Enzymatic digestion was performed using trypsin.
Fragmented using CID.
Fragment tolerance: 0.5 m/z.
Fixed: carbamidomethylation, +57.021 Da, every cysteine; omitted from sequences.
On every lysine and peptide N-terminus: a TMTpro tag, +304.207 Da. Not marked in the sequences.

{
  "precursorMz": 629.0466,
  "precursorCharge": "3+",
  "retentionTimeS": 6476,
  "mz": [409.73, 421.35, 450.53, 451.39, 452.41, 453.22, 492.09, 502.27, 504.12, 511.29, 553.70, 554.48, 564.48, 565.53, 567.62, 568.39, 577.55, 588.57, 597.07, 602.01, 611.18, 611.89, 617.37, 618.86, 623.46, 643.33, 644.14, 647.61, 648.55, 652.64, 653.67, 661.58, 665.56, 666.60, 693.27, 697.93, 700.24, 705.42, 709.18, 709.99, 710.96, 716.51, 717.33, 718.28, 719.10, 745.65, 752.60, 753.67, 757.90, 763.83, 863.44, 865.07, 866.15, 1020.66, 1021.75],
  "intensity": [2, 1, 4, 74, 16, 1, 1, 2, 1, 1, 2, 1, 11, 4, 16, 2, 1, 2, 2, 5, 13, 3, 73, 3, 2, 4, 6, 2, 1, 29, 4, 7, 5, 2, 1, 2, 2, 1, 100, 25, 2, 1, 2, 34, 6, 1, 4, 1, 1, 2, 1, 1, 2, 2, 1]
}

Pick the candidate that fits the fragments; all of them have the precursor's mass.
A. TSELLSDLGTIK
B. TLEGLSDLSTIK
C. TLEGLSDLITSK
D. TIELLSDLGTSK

Answer: B
Matching the b and y ions to the spectrum gives 3 for A, 8 for B, 6 for C and 2 for D.

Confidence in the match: 0.99
Interpreted peaks: 451.39 y(1), 452.41 y(1) iso1, 564.48 y(2), 565.53 y(2) iso1, 567.62 b(8) 2+, 602.01 b(9)-H2O 2+, 611.18 b(9) 2+ or y(9)-NH3 2+, 652.64 b(10)-H2O 2+, 661.58 b(10) 2+, 665.56 y(3), 666.60 y(3) iso1, 709.18 b(11)-H2O 2+, 718.28 b(11) 2+, 752.60 y(4), 753.67 y(4) iso1, 1020.66 b(7), 1021.75 b(7) iso1